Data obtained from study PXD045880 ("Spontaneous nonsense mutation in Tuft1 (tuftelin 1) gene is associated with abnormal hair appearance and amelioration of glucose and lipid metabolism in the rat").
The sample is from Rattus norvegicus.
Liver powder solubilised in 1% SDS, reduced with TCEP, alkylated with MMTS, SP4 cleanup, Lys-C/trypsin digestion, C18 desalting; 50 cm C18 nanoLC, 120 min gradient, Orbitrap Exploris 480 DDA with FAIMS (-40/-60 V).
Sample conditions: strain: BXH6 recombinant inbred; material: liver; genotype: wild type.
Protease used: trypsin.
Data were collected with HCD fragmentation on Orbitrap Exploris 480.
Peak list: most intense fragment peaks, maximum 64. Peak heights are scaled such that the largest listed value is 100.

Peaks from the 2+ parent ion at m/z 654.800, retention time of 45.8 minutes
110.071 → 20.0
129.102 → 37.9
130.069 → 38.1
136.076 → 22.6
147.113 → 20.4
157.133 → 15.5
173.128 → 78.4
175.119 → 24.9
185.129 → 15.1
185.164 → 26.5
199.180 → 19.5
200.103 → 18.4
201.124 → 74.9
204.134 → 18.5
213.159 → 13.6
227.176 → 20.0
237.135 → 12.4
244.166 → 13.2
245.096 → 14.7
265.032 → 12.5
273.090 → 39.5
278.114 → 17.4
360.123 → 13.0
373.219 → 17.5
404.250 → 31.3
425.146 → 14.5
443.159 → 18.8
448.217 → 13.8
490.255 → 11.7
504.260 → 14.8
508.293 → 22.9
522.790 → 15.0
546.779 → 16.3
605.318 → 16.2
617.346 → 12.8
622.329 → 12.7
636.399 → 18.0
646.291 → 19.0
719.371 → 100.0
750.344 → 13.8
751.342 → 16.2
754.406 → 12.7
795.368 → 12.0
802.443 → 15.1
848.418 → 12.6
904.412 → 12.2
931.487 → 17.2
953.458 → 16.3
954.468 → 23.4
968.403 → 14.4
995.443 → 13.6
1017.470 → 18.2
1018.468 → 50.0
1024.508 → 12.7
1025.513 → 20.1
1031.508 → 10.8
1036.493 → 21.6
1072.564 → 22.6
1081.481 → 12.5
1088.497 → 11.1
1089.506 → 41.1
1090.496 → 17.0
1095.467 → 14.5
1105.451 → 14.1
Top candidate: C(+45.99)DLEDERVVGK
Assignment confidence: probable
Mods: methylthio (MMTS) blocking on C1; Molecular formula: C52H89N15O20S2; Matched intensity: 11%; Cleavages seen: 5 of 10; Measured neutral mass: 1307.585 Da
Peak annotations:
  129.102 y1-H2O
  147.113 y1
  204.134 y2
  265.032 b2
  522.790 y9(2+)
  646.291 parent-NH3(2+)
  802.443 y7
  931.487 y8